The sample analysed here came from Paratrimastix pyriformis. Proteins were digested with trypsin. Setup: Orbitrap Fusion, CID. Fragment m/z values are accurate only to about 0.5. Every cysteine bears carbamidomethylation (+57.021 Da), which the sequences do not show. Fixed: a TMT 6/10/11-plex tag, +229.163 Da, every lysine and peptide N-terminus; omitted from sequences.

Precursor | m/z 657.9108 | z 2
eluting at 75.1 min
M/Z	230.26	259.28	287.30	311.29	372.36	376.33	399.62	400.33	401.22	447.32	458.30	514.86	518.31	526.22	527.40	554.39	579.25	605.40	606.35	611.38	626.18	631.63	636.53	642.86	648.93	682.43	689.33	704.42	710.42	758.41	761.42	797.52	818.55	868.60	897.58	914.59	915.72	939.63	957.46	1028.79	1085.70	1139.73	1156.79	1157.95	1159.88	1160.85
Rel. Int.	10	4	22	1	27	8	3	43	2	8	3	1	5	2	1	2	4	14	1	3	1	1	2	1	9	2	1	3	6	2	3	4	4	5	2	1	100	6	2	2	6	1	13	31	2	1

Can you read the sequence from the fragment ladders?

Precursor: m/z 657.9108; charge: 2+; neutral mass: 1313.807 Da.

y ladder from the C-terminus, baseline water + proton = 19.018:
y1 376.33: +357.31 = K(+229.16)
y2 447.32: +70.99 = A
y3 518.31: +70.99 = A
y4 605.40: +87.09 = S
y5 704.42: +99.02 = V
y6 761.42: +57.00 = G
y7 818.55: +57.13 = G
y8 915.72: +97.17 = P
y9 1028.79: +113.07 = L/I
Beyond the last y ion, up to the whole peptide (MH+): 286.02 = G with the terminal +229.16

Reading from the N-terminal end, the b series starts at a proton (1.007):
b1 287.30: +286.29 = G with the terminal +229.16
b2 400.33: +113.03 = L/I
b4 554.39: +154.06 = tentatively G + P, order unknown
b5 611.38: +56.99 = G
b6 710.42: +99.04 = V
b7 797.52: +87.10 = S
b8 868.60: +71.08 = A
b9 939.63: +71.03 = A
Last b ion to whole peptide (MH+, less water): 357.17 = K(+229.16)

The matched peptide reads GLPGGVSAAK and has a calculated mass of 1313.807 Da. These steps cannot tell L from I.

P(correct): 99%
Peak labels:
376.33  y1
447.32  y2
518.31  y3
605.40  y4
704.42  y5
761.42  y6
818.55  y7
915.72  y8
458.30  y8(2+)
1028.79  y9
287.30  b1
400.33  b2
554.39  b4
611.38  b5
710.42  b6
797.52  b7
868.60  b8
939.63  b9
897.58  y8-H2O
259.28  a1
372.36  a2
682.43  a6
648.93  precursor-H2O(2+)
401.22  b2 iso1
606.35  y4 iso1